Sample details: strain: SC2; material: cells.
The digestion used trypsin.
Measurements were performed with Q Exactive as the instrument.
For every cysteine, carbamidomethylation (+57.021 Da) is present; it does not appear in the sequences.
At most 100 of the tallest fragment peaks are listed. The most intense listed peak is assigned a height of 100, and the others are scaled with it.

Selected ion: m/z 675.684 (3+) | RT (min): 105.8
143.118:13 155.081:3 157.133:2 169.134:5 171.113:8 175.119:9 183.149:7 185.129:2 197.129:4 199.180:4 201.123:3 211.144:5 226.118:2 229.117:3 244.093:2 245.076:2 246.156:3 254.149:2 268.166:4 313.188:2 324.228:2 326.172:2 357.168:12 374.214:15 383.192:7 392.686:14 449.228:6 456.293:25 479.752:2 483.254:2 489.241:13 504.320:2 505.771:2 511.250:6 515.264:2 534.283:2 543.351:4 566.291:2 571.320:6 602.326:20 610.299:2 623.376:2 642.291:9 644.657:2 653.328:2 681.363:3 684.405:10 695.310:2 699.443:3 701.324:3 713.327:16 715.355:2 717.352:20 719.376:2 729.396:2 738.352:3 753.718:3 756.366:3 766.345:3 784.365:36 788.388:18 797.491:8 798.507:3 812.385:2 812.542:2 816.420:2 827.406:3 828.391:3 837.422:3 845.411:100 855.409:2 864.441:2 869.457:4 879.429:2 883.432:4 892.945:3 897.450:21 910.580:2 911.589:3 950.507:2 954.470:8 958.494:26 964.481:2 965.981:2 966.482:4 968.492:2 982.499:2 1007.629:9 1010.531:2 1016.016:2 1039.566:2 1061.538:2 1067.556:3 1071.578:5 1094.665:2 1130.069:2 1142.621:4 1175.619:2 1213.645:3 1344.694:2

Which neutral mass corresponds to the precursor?
2024.030 Da, obtained as 3 × (m/z − 1.00728).

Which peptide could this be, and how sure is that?
AVPVGEGAMAALLGADLDQAR
Probability: 0.99

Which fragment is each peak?
m/z 845.411: y8
m/z 958.494: y9
m/z 717.352: y6
m/z 602.326: y5
m/z 788.388: y7
m/z 374.214: y3
m/z 143.118: a2
m/z 489.241: y4
m/z 175.119: y1
m/z 954.470: b11
m/z 171.113: b2
m/z 383.192: internal PVGE
m/z 511.250: internal PVGEGA
m/z 1071.578: y10
m/z 169.134: internal VP-CO
m/z 197.129: internal VP
m/z 883.432: b10
m/z 1142.621: y11
m/z 268.166: b3
m/z 246.156: y2
m/z 1067.556: b12
m/z 201.123: internal DL-CO
m/z 1213.645: y12
m/z 828.391: y8-NH3
m/z 229.117: internal DL
m/z 827.406: y8-H2O
m/z 244.093: internal DQ
m/z 968.492: y20-H2O(2+)
m/z 157.133: internal AL-CO
m/z 185.129: internal AL
m/z 479.752: y9(2+)
m/z 1344.694: y13
m/z 254.149: internal PVG
m/z 1039.566: a12

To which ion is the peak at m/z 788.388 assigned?
Assignment for m/z 788.388: y7, i.e. the last 7 residues (ADLDQAR), charge 1+.

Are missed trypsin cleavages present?
There are none.